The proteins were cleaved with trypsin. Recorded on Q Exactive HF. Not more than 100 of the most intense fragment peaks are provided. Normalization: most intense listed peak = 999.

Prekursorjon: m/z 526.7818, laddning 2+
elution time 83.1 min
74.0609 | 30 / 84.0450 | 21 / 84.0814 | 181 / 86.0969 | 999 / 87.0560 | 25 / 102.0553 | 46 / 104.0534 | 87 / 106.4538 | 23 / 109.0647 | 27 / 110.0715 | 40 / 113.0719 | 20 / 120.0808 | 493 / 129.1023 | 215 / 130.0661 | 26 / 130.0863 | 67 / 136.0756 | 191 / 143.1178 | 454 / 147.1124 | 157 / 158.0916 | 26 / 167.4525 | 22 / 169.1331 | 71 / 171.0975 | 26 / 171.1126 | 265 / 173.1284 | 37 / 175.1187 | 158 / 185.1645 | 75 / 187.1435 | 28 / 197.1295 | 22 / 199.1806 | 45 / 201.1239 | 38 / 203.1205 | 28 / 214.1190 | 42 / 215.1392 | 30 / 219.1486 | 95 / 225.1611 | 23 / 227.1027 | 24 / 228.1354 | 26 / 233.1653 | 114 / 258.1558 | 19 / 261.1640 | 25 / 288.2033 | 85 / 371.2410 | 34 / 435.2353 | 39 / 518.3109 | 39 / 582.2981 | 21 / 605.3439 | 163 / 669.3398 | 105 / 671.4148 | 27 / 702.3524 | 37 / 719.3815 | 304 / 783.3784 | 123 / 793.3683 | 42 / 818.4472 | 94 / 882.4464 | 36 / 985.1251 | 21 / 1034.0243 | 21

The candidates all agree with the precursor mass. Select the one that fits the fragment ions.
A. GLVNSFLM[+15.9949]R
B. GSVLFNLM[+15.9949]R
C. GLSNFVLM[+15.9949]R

Chosen: A (GLVNSFLM[+15.9949]R). Matched ions (b and y): 7 for A, 2 for B and 4 for C.

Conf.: 99%
Explained peaks:
L/I immonium 86.0969
N immonium 87.0560
M immonium 104.0534
F immonium 120.0808
a2 143.1178
y1-NH3 158.0916
b2 171.1126
y1 175.1187
internal VN 214.1190
y2-CH4SO 258.1558
y3-CH4SO 371.2410
y3 435.2353
y4-CH4SO 518.3109
y4 582.2981
y5-CH4SO 605.3439
y5 669.3398
y6-CH4SO 719.3815
y6 783.3784
y7-CH4SO 818.4472
y7 882.4464